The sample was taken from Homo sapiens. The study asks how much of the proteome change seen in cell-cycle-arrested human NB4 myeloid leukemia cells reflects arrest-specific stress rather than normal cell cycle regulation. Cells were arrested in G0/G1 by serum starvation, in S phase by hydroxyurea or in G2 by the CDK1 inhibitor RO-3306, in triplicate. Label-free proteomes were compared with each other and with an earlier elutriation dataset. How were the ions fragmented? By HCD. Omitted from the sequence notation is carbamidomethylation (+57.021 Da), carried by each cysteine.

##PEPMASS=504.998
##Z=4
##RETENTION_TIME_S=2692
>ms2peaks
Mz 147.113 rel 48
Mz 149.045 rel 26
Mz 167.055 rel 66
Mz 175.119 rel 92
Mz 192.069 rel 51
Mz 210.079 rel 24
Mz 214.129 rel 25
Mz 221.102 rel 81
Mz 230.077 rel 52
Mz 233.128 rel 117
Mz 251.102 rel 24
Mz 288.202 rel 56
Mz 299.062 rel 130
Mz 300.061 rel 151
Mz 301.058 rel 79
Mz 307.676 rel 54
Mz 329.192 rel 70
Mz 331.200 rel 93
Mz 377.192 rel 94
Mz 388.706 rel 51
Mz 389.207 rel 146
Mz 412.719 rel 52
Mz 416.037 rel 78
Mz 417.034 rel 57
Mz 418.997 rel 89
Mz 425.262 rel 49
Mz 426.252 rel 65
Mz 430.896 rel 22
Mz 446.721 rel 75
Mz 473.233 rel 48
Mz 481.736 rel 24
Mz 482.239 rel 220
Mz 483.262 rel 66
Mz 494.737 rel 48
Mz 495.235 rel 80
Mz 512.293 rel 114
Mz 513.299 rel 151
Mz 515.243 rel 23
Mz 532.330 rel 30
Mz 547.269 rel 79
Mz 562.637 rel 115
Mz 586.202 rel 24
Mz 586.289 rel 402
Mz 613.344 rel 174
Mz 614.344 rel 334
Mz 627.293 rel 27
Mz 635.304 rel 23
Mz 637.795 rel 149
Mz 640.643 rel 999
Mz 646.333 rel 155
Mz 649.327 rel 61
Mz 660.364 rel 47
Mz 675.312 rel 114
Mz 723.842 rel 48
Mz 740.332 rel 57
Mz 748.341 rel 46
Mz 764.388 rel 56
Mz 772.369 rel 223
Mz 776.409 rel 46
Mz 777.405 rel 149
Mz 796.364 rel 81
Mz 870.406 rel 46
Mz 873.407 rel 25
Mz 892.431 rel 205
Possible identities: {"PYGRPPPYDRGDYGPPGR": 0.99}
Molecular formula: C91H129N27O26
Intensity explained: 40%
Backbone bonds with an ion: 10 of 17
Organism: Homo sapiens
Order taken from the database: G3-R4, P7-D12, P16-G17
Fragment ions: 640.643 [y17 3+]; 586.289 [y16 3+]; 772.369 [y14 2+]; 646.333 [y6]; 233.128 [a2]; 675.312 [y12 2+]; 377.192 [internal YGR]; 175.119 [y1]; 796.364 [b14 2+]; 329.192 [y3]; 483.262 [y5]; 426.252 [y4]; 723.842 [y13 2+]; 870.406 [y16-NH3 2+]; 214.129 [y2-H2O]; 515.243 [y14 3+]